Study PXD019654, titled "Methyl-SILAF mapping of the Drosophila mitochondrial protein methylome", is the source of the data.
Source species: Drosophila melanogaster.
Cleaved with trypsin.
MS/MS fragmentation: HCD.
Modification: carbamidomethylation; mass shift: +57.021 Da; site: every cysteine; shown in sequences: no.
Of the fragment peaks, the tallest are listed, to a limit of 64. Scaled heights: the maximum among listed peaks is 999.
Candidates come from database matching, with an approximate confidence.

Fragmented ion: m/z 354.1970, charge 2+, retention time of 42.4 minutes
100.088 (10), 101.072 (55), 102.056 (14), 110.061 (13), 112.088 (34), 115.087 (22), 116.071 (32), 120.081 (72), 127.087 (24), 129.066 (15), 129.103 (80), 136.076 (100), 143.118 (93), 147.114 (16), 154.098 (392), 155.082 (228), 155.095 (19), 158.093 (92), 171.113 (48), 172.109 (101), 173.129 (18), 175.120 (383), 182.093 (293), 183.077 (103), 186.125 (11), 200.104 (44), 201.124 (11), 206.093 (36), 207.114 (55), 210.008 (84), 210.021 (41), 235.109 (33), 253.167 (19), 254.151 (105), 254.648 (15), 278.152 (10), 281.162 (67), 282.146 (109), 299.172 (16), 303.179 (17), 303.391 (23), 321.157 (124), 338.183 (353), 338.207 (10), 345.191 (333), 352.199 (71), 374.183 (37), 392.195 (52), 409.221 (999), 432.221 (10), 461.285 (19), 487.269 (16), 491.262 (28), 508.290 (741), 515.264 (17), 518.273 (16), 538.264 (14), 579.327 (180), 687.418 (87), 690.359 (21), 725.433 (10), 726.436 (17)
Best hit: LGAGAYR, probability 75%
Peaks accounted for:
- y3, 409.221
- y1, 175.120
- y2, 338.183
- parent-18^2, 345.191
- y2-17, 321.157
- Y immonium, 136.076
- a2, 143.118
- y1-17, 158.093
- b5-18, 352.199
- b4-18, 281.162
- int(AY-28), 207.114
- int(GA-28), 101.072
- y3-17, 392.195
- b2, 171.113
- int(AGA), 200.104
- R-17 immonium, 112.088
- int(AY), 235.109
- b6-18, 515.264
- b4, 299.172
- int(GA), 129.066